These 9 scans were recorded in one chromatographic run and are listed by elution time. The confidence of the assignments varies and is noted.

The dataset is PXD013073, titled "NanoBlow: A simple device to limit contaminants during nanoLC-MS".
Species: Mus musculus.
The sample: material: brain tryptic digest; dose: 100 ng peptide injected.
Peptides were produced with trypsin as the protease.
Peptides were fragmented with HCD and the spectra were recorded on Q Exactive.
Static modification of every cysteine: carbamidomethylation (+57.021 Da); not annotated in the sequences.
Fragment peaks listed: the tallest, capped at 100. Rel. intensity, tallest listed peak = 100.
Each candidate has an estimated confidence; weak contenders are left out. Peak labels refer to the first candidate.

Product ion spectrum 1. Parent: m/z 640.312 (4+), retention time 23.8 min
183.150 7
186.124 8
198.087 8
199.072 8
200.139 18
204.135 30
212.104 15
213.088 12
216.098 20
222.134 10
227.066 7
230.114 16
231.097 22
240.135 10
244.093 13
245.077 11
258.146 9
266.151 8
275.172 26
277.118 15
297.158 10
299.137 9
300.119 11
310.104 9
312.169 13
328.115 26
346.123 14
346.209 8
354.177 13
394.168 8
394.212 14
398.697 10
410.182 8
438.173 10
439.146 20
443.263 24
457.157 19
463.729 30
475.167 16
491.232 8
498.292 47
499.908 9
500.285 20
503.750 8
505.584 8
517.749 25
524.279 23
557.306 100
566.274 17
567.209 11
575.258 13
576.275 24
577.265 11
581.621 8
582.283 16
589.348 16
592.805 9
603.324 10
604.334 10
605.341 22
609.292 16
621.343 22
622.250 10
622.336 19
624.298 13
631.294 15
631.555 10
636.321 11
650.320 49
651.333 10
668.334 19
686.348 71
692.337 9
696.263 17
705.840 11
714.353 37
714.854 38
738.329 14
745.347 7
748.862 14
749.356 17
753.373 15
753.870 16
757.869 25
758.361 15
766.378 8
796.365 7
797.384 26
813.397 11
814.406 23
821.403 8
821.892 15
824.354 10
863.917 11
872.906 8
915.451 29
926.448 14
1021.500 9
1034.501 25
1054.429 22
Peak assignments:
y2-H2O 186.124
y2 204.135
GGP internal 212.104
a2 216.098
y5^2 222.134
b2-NH3 227.066
QT internal 230.114
PAA internal 240.135
b2 244.093
y3-NH3 258.146
PPA internal 266.151
y3 275.172
PAQ internal 297.158
y4 346.209
PPAQ internal 394.212
y9-H2O^2 398.697
a4 410.182
b4 438.173
y5 443.263
y6 500.285
b14^3 505.584
b9^2 517.749
y7 557.306
b10^2 566.274
b5 567.209
b12^2 650.320
y8-H2O 668.334
y8 686.348
b6 696.263
b13-NH3^2 705.840
b13^2 714.353
b13^2 iso1 714.854
b14-H2O^2 748.862
b14-NH3^2 749.356
y16-H2O^2 753.373
y16-NH3^2 753.870
b14^2 757.869
y9-NH3 797.384
y9 814.406
b15^2 821.892
b7 824.354
b16-NH3^2 863.917
y10 915.451
b9 1034.501
ID: NEGHEEKPLPPAQSQTQEGGPAAGK at M+1
Confidence: 75%
Other possibilities: NEGHEEKPLPPAQ(deam)SQTQEGGPAAGK (prob. 15%)

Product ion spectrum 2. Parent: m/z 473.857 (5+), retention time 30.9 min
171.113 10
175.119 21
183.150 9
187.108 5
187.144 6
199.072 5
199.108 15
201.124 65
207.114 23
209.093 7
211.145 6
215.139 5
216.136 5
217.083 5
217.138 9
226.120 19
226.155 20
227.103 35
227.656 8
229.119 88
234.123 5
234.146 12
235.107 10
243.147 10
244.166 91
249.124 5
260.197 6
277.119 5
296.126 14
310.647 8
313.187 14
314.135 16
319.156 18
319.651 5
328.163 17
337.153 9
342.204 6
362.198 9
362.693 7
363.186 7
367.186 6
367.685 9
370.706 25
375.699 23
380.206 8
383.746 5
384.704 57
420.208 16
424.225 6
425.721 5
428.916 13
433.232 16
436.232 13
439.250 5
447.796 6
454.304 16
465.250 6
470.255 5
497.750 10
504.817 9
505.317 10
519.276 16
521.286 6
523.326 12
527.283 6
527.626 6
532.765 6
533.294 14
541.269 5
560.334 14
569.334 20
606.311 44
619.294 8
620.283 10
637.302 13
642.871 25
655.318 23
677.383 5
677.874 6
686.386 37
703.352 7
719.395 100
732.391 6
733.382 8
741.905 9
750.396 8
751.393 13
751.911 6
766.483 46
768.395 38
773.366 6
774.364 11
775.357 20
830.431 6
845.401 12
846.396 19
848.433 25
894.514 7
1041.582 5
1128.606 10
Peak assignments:
LP-CO internal 183.150
TL-CO internal 187.144
ES-H2O internal 199.072
PE-CO internal 199.108
SF-CO internal 207.114
PE-H2O internal 209.093
LP internal 211.145
TL internal 215.139
SK internal 216.136
ES internal 217.083
b3-NH3 226.120
y2-H2O 226.155
PE internal 227.103
y4^2 227.656
b5^2 234.123
SF internal 235.107
b3 243.147
y2 244.166
FE-CO internal 249.124
FE internal 277.119
PES-H2O internal 296.126
KPS internal 313.187
PES internal 314.135
b7-H2O^2 319.156
b7-NH3^2 319.651
b7^2 328.163
b4-H2O 362.198
b8-H2O^2 375.699
b4 380.206
y7^2 383.746
b8^2 384.704
b9-H2O^2 424.225
y11^3 428.916
b9^2 433.232
y8^2 447.796
y4 454.304
prec-H2O^5 470.255
b10^2 497.750
y9^2 504.817
y9^2 iso1 505.317
PSKPI internal 523.326
y14^3 533.294
b11^2 541.269
y10-H2O^2 560.334
y10^2 569.334
b7-H2O 637.302
y11^2 642.871
b7 655.318
y12-H2O^2 677.383
y12-NH3^2 677.874
y12^2 686.386
y13-H2O^2 741.905
b8-H2O 750.396
y7 766.483
b8 768.395
b9-NH3 848.433
ID: KGGHSSTLPESFENKPSKPIPK
Confidence: 99%

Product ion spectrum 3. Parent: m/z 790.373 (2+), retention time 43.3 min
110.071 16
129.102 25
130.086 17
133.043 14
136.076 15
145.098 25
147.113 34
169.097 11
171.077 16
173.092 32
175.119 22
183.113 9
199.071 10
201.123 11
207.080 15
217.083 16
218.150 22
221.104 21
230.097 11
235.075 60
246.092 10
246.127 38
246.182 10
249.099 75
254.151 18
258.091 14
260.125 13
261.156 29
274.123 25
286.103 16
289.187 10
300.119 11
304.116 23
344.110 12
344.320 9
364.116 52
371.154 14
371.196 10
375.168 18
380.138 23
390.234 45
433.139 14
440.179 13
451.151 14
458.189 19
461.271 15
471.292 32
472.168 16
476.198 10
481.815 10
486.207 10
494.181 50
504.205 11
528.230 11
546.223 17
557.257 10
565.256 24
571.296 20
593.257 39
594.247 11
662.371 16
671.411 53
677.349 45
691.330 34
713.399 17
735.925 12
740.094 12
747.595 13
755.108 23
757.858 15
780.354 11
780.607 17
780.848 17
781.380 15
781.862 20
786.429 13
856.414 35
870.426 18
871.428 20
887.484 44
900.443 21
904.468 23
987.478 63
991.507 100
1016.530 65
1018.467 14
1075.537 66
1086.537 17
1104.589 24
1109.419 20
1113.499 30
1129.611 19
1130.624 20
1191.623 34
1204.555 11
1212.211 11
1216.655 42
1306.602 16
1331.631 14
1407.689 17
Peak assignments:
imm H 110.071
y1-H2O 129.102
y1-NH3 130.086
y1 147.113
a2 221.104
b2 249.099
y2 261.156
b3 380.138
y4 471.292
b4 494.181
b10-H2O^2 546.223
a5 565.256
b5 593.257
y8 900.443
y9 987.478
y10 1086.537
b10 1109.419
y12 1331.631
ID: Q(-nh3)HMNVSGEENPLNK
Confidence: 70%
Other possibilities: anything else (prob. 30%)

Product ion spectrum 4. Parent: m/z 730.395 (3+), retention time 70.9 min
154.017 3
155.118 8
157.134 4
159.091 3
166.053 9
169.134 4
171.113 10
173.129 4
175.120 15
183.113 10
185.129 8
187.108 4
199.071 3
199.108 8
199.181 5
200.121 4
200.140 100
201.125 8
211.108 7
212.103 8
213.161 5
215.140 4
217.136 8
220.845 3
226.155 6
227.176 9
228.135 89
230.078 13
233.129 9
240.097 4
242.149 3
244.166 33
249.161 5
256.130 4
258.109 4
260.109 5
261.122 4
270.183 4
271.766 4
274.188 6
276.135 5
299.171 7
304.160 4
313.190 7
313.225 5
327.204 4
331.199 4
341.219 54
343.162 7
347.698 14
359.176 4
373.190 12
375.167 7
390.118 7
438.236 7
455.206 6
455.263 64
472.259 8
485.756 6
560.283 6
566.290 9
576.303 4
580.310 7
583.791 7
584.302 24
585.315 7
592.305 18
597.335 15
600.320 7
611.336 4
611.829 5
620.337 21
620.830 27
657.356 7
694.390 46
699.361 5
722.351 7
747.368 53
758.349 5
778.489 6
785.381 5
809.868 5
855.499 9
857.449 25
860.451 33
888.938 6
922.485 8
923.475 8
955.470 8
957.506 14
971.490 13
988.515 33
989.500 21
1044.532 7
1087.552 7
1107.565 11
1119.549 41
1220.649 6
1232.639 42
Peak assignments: nothing assigned
ID: no confident match

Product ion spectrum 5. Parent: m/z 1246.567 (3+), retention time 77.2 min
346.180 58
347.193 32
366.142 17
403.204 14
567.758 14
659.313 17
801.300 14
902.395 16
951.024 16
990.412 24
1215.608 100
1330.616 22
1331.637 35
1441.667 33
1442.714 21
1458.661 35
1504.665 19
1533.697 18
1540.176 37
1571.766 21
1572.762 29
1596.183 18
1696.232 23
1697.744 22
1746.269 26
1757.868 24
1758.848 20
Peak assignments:
b3 346.180
y3 347.193
b4 403.204
b7 659.313
b10 902.395
b20^2 990.412
y11 1215.608
y12 1330.616
y13-H2O 1441.667
y27^2 1504.665
y28^2 1540.176
y14 1572.762
b32^2 1696.232
y33^2 1746.269
y15 1758.848
ID: M(ox)VVGGAQAGDSGTYHCTAAEWIQ(deam)DPDGSWVQVAEK
Confidence: 75%
Other possibilities: M(ox)VVGGAQAGDSGTYHCTAAEWIQDPDGSWVQVAEK at M+1 (prob. 5%); anything else (prob. 20%)
Either deamidation, or the instrument picked a heavier isotope.

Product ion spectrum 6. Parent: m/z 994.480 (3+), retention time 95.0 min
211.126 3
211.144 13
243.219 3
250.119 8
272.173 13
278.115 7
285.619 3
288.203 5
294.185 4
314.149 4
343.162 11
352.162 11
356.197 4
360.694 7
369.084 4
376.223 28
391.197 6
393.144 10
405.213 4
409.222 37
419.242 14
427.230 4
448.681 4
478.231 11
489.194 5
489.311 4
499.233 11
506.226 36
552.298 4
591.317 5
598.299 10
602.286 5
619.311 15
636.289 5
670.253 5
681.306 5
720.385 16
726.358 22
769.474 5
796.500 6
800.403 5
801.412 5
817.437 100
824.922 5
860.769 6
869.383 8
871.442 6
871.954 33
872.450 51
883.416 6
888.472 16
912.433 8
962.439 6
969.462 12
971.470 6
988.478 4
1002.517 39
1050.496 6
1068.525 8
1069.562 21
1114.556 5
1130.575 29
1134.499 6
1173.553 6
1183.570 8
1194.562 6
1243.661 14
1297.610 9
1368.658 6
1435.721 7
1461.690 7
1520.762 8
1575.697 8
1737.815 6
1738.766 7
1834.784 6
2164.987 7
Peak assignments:
b4^2 250.119
y2 272.173
NY internal 278.115
QNA internal 314.149
b3 352.162
y6^2 360.694
NYL internal 391.197
DNY internal 393.144
YLQ internal 405.213
y7^2 409.222
y3 419.242
LQNA internal 427.230
b4 499.233
b5 598.299
y6 720.385
b6 726.358
y7-NH3 800.403
y7-NH3 iso1 801.412
y7 817.437
b14^2 869.383
y8-NH3 871.442
y8-NH3 iso1 872.450
y8 888.472
b7 912.433
b8 969.462
prec-NH3^3 988.478
y9 1002.517
b9 1068.525
y10 1130.575
b10 1183.570
y11 1243.661
b11 1297.610
y13 1520.762
ID: VDHFVQWGVDNYNYLQNAPPGFFPR at M+1
Confidence: 40%
Other possibilities: VDHFVQWGVDNYN(deam)YLQNAPPGFFPR (prob. 25%); VDHFVQWGVDN(deam)YNYLQNAPPGFFPR (prob. 20%); anything else (prob. 15%)

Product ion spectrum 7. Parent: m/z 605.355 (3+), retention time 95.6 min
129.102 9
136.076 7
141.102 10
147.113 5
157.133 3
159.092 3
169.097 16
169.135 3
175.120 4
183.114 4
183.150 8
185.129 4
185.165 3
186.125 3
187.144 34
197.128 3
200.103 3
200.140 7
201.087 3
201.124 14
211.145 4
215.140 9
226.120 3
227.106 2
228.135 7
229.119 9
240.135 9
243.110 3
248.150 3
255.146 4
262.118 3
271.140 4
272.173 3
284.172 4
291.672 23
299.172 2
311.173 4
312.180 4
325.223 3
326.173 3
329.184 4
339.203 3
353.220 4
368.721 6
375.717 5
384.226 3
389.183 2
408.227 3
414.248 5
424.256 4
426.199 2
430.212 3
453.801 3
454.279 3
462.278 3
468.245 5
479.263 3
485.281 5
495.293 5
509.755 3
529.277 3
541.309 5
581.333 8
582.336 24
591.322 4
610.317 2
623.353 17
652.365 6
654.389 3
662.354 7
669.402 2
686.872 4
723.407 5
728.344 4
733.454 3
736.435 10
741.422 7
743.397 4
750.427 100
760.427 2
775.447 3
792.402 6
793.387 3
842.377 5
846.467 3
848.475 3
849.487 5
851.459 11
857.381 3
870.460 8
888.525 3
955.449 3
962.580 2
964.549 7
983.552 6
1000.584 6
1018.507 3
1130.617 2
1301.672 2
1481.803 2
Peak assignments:
y1 175.120
a2 201.124
b2 229.119
PAA internal 240.135
y2-NH3 255.146
AAQ internal 271.140
y2 272.173
y6^2 291.672
APAA internal 311.173
b3 326.173
PAAL internal 353.220
y8^2 375.717
LAAQ internal 384.226
PAPAA internal 408.227
y4 414.248
PAALA internal 424.256
b5 468.245
PAPAAA internal 479.263
y5 485.281
PAALAA internal 495.293
b6 581.333
y6 582.336
b7 652.365
b8 723.407
y8 750.427
y9 849.487
b9 851.459
y10 962.580
b10 964.549
ID: LDPAALAAQLVPAPAAAPR at M+1
Confidence: 90%

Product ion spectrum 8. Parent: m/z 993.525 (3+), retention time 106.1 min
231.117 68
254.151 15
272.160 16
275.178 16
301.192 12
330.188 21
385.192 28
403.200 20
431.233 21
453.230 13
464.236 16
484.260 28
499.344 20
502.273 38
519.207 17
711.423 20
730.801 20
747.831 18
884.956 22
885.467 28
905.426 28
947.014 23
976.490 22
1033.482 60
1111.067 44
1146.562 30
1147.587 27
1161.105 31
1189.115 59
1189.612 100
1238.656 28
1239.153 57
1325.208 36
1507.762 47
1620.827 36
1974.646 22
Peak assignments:
b2 231.117
VTA-H2O internal 254.151
VTA internal 272.160
b3 330.188
b4 431.233
b5-H2O 484.260
b5 502.273
y8 905.426
y10 1033.482
y11 1146.562
y22^2 1161.105
y23^2 1189.612
y24^2 1239.153
y26^2 1325.208
y14 1507.762
y15 1620.827
ID: MVVTAVGVN(deam)SQTGIIFTLLGAGGEEEEKK
Confidence: 35%
Other possibilities: MVVTAVGVNSQTGIIFTLLGAGGEEEEKK at M+1 (prob. 15%); MVVTAVGVNSQ(deam)TGIIFTLLGAGGEEEEKK (prob. 15%); anything else (prob. 35%)

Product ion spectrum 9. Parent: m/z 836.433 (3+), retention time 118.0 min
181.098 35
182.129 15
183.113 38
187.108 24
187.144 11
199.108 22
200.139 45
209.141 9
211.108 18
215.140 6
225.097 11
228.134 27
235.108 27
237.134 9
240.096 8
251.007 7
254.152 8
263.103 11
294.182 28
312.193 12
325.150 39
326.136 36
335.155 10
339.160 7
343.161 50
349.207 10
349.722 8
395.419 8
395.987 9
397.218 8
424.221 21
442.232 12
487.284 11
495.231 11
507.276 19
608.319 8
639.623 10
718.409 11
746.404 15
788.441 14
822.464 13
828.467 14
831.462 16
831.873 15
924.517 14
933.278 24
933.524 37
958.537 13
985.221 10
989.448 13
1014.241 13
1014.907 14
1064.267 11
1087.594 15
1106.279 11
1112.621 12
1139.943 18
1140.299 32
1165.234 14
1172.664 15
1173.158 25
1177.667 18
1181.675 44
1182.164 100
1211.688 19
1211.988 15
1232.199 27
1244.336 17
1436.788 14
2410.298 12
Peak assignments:
a2 200.139
b2-NH3 211.108
b2 228.134
y2 294.182
b7^2 442.232
a6 718.409
b6 746.404
ID: LNLLEYHVQKSWECLADLFK at M+1
Confidence: 20%
Other possibilities: PTGSAETGNPAPPGAVRCVLGERGR at M+1 (prob. 10%); anything else (prob. 70%)
The evidence is split between these peptides.